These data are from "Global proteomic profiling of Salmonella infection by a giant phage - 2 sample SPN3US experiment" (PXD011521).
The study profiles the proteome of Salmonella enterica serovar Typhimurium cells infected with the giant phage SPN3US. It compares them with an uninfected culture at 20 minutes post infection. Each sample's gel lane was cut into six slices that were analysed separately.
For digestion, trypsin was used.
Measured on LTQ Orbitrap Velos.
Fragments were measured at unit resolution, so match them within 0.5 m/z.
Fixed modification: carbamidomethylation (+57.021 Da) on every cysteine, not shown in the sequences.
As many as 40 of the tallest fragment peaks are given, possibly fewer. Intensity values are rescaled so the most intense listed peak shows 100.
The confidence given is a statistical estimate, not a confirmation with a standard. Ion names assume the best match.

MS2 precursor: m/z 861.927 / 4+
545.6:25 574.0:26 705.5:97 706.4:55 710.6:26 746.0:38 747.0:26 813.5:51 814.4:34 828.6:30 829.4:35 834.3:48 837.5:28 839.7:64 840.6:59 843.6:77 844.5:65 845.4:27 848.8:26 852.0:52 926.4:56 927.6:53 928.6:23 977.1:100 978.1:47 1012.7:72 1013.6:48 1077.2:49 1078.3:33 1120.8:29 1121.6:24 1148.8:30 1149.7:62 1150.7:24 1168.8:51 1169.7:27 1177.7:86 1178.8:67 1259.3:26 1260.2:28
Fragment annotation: 545.6 -> b10(2+); 574.0 -> b11(2+); 710.6 -> b14(2+); 746.0 -> b15(2+); 813.5 -> b8; 814.4 -> b8 13C; 837.5 -> y7; 926.4 -> b9; 1260.2 -> y23(2+)
Ranking: {"AANKFPAIIYGGSEAPVAIELDHDQVM(ox)NMQAK": 0.50, "AANKFPAIIYGGSEAPVAIELDHDQVMNM(ox)QAK": 0.40}
Positional isomers that this scan does not fully resolve.
Neutral mass: 3443.679 Da